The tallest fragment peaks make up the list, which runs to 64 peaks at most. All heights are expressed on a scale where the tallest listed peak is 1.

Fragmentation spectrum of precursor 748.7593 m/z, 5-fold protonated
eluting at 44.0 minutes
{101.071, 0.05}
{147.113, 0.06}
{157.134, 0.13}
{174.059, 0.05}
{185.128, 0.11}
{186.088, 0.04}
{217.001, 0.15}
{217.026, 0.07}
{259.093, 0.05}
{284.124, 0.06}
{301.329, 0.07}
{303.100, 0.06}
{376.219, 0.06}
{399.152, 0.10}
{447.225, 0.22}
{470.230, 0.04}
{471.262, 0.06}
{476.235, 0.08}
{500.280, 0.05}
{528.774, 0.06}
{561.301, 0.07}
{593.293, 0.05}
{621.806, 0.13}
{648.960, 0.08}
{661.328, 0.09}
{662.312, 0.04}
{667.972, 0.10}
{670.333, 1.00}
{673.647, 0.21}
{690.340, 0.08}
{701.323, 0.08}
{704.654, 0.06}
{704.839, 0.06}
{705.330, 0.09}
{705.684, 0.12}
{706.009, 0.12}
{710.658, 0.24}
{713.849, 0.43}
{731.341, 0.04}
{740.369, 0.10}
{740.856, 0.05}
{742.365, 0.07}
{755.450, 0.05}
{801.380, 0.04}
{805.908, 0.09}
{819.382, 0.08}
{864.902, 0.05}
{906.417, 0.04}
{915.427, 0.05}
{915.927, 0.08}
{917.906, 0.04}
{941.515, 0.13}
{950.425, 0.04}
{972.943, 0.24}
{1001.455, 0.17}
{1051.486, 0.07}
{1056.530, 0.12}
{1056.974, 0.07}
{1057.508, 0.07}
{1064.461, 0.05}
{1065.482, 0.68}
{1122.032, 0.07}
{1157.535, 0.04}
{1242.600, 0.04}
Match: ALSFDNRGEEHRASSATDGQLASPGEN[+0.9840]GEVRPGQAK
Reliability: 0.90
Theoretical neutral mass: 3738.7582 Da
Explained intensity: 75%
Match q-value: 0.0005
Precursor neutral mass: 3738.760 Da
Order not shown by the fragments: A1-L2, S3-A16, G28-E29, V30-R31, P32-A35
Peak assignments: 147.113 -> y1, 500.280 -> y5, 755.450 -> y7, 941.515 -> y9, 471.262 -> y9++, 1056.530 -> y10, 528.774 -> y10++, 593.293 -> y11++, 1242.600 -> y12, 621.806 -> y12++, 670.333 -> y13++, 447.225 -> y13+++, 713.849 -> y14++, 476.235 -> y14+++, 805.908 -> y16++, 185.128 -> b2, 864.902 -> b16++, 915.427 -> b17++, 972.943 -> b18++, 648.960 -> b18+++, 1001.455 -> b19++, 667.972 -> b19+++, 1065.482 -> b20++, 710.658 -> b20+++, 1122.032 -> b21++, 1157.535 -> b22++, 661.328 -> y13-H2O++, 704.839 -> y14-H2O++, 705.330 -> y14-NH3++, 740.369 -> y15-H2O++, 740.856 -> y15-NH3++, 906.417 -> b17-H2O++, 1056.974 -> b20-NH3++, 157.134 -> a2, 186.088 -> int. GQ, 259.093 -> int. EE, 284.124 -> int. PGE, 399.152 -> int. PGEN[+0.9840], 101.071 -> imm(Q), 915.927 -> b17++ isotope

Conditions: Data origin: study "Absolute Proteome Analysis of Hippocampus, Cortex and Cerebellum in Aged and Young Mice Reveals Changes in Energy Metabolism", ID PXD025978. Sample: Mus musculus. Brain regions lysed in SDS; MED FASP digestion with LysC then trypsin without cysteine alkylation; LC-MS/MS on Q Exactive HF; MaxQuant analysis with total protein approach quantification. Conditions of this sample: strain: C57BL/10J; extract: SDS lysate, MED FASP LysC and trypsin digest. Digestion of the proteins employed trypsin. Instrument and fragmentation method: Q Exactive HF, HCD.